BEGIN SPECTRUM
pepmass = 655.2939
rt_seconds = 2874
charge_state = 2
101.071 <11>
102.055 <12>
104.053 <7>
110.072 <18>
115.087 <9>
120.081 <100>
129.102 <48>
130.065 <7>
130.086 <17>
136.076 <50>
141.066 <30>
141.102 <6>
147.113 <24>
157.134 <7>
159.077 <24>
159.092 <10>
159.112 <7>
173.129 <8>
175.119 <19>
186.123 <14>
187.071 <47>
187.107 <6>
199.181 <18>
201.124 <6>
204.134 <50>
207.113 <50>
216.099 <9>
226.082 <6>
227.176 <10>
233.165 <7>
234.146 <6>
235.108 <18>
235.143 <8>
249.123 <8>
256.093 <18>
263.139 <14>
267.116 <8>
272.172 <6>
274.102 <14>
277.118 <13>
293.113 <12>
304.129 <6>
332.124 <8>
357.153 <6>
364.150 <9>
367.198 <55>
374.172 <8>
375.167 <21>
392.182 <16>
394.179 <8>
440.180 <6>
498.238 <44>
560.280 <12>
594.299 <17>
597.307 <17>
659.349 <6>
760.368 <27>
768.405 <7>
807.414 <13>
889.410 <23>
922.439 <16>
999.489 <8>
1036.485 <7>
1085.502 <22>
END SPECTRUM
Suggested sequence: ADSFEYVMYGK (99%)
Calculated monoisotopic mass: 1308.5696 Da
Intensity explained: 69%
Bonds covered: 9 of 10
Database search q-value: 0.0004
Taxon: Drosophila melanogaster
Order not fixed by the main ion series: A1-D2
Marked peaks: y1 147.113; y2 204.134; y3 367.198; y4 498.238; y5 597.307; y6 760.368; y7 889.410; y8 1036.485; b2 187.071; b3 274.102; y1-H2O 129.102; y1-NH3 130.086; y2-H2O 186.123; y2-NH3 187.107; b3-H2O 256.093; a2 159.077; internal SF-CO 207.113; internal SF 235.108; internal YV-CO 235.143; internal FE-CO 249.123; internal YV 263.139; internal FE 277.118; internal EY 293.113; internal SFE 364.150; internal EYV-H2O 374.172; internal EYV 392.182; internal YVM 394.179; internal FEY 440.180; E immonium 102.055; M immonium 104.053; F immonium 120.081; Y immonium 136.076

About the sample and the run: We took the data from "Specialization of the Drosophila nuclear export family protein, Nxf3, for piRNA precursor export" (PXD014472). Organism of origin: Drosophila melanogaster. Protease used: trypsin. Spectra were acquired by HCD fragmentation; the instrument was Q Exactive HF.